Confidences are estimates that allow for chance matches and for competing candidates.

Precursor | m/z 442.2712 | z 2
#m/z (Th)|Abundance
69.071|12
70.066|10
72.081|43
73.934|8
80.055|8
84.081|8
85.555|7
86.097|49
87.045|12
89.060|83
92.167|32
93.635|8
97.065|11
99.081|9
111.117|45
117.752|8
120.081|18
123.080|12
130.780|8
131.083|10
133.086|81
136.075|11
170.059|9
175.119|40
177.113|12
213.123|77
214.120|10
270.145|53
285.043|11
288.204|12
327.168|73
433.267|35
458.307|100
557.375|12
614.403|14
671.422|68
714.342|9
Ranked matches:
  [+27.9949]-LAGGVAVIR | 0.90
Modified residues: formylation on the N-terminus
Calculated mass: 882.5287 Da
Backbone bonds with an ion: 6 of 8
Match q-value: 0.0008
Fragment ions: 72.081 is imm. V, 86.097 is imm. L/I, 175.119 is y1, 213.123 is b2, 214.120 is internal GGV, 270.145 is b3, 288.204 is y2, 327.168 is b4, 433.267 is p-H2O²⁺, 458.307 is y4, 557.375 is y5, 614.403 is y6, 671.422 is y7

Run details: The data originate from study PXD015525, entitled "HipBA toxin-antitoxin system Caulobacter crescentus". The sample was taken from Caulobacter vibrioides NA1000. Sample conditions: strain: NA1000; material: cells; genotype: wild type; time: exponential phase; medium: PYE; extract: SCX fraction, IMAC phosphopeptide enrichment. Enzyme used for proteolysis: trypsin. Recorded with HCD fragmentation (instrument: Q Exactive).